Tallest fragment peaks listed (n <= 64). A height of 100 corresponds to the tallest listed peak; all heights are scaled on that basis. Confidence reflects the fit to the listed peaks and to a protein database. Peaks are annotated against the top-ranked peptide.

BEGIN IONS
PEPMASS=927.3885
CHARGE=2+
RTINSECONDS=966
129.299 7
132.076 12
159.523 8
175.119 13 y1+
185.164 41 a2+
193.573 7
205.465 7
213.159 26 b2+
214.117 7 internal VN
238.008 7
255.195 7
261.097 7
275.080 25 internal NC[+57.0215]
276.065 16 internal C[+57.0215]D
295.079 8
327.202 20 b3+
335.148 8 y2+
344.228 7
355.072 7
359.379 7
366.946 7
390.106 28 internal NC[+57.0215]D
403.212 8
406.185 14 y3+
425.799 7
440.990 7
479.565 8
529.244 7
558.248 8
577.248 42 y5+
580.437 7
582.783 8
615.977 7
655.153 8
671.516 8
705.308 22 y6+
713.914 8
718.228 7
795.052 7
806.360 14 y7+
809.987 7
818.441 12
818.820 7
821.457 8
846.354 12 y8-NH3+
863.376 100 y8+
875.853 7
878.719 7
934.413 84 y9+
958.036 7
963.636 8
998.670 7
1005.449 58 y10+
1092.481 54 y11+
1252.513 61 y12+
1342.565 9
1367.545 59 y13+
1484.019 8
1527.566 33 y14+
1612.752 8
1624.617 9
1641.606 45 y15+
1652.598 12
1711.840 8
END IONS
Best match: IVNC[+57.0215]DC[+57.0215]SAAGTQGNAC[+57.0215]R (confidence 99%)
Modifications: carbamidomethylation on C4, carbamidomethylation on C6 and carbamidomethylation on C16; Formula: C69H116N26O28S3; Theoretical neutral mass: 1852.7615 Da; Precursor mass error: +0.5 ppm; Intensity explained: 71%; Bond coverage: 14 of 16; Protein match: Laminin subunit alpha-5 (LAMA5, O15230); Protein's organism: Homo sapiens

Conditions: Derived from Homo sapiens. Experimental condition: clinical group: histologically normal; time: fetal; material: heart; extract: basic reversed-phase peptide fractionation; method: basic reversed-phase fractionation, LTQ Orbitrap Elite; fraction: 13. Ions fragmented via HCD.